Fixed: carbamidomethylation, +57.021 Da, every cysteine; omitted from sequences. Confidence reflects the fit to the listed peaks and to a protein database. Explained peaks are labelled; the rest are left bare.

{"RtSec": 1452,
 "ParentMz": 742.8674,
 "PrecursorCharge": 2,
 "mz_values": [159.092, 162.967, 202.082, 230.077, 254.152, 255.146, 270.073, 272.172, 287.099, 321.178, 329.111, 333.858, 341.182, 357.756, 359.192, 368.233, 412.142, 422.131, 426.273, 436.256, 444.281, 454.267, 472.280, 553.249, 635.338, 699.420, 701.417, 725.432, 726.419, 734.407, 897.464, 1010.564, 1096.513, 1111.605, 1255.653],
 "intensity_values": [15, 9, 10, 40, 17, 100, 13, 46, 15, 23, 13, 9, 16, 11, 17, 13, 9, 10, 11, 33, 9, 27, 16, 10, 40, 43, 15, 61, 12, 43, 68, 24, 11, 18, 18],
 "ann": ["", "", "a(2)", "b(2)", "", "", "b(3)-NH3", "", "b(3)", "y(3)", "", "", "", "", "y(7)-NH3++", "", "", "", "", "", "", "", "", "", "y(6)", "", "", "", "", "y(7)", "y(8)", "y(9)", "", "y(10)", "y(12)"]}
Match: NDGSTLYVSNLSSK (confidence 99%)
PTMs: none; Molecular formula: C62H101N17O25; Calculated monoisotopic mass: 1483.7155 Da; Precursor error: +3.2 ppm; Explained intensity: 39%; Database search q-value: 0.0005; Neutral mass: 1483.720 Da

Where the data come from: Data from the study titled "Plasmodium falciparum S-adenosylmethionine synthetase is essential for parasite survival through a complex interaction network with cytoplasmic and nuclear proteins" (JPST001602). Peptides were generated by digestion with trypsin. The technique used to fragment the peptides was HCD.